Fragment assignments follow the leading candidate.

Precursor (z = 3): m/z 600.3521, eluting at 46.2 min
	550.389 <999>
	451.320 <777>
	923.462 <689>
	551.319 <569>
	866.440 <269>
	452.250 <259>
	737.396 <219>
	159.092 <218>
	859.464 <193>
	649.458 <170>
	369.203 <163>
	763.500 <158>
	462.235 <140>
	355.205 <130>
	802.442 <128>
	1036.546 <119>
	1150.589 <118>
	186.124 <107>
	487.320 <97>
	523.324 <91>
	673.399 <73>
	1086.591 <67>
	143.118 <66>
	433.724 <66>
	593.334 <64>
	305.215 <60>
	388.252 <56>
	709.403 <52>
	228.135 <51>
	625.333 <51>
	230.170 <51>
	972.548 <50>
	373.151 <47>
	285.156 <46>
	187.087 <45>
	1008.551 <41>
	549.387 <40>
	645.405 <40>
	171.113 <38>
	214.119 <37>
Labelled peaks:
m/z 451.320: y1 +K[TMTpro]
m/z 550.389: y2 +V
m/z 763.500: y4 +VN
m/z 452.250: b1 +[TMTpro]-M[Oxidation]
m/z 923.462: b5
m/z 1036.546: b6 +L
m/z 859.464: b5-CH4SO
m/z 972.548: b6-CH4SO
m/z 1008.551: a6
m/z 186.124: int VN-CO
m/z 214.119: int VN
m/z 305.215: tag ion
Match: [TMTpro]-M[Oxidation]PLTC[Carbamidomethyl]LVNVK[TMTpro]
P(correct): 80%
Could also be: [TMTpro]-M[Oxidation]PLTC[Carbamidomethyl]LNVVK[TMTpro] (confidence 15%)
The order of two neighbouring residues is in doubt.

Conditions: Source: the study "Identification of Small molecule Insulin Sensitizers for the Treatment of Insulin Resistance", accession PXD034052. Origin (species): Mus musculus. Conditions of this sample: multiplex: pooled TMTpro-16plex channels of mixed experimental conditions. For digestion, trypsin was used. Note that the data were acquired on Orbitrap Eclipse with HCD fragmentation.